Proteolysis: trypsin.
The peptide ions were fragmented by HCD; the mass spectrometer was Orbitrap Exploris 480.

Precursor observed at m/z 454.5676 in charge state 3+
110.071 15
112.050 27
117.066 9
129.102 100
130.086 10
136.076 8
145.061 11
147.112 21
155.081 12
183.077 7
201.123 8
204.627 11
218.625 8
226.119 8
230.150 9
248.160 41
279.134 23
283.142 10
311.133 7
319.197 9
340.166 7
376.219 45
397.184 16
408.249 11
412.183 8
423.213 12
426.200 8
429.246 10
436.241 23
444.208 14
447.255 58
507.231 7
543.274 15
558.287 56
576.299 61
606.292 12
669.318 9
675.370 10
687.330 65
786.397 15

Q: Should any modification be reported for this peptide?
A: None.

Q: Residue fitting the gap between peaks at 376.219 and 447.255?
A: The gap comes to 71.036. The residue that fits is alanine (A), residue mass 71.037.

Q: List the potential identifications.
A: GSVKGEEVEAGATK
Certainty: 99%
Other possibilities: nothing close

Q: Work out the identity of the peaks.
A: a2 117.07, y1-H2O 129.10, y1-NH3 130.09, b2 145.06, y1 147.11, b3-H2O 226.12, y2-H2O 230.15, y2 248.16, y3 319.20, y4 376.22, b5 429.25, internal KGEE 444.21, y5 447.26, b6 558.29, y6 576.30, b7-H2O 669.32, y7 675.37, b7 687.33, b8 786.40

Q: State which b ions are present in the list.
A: b2, b5, b6, b7 and b8.

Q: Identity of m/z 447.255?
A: You are looking at y5 at m/z 447.255, which corresponds to the last 5 residues (AGATK), charge 1+.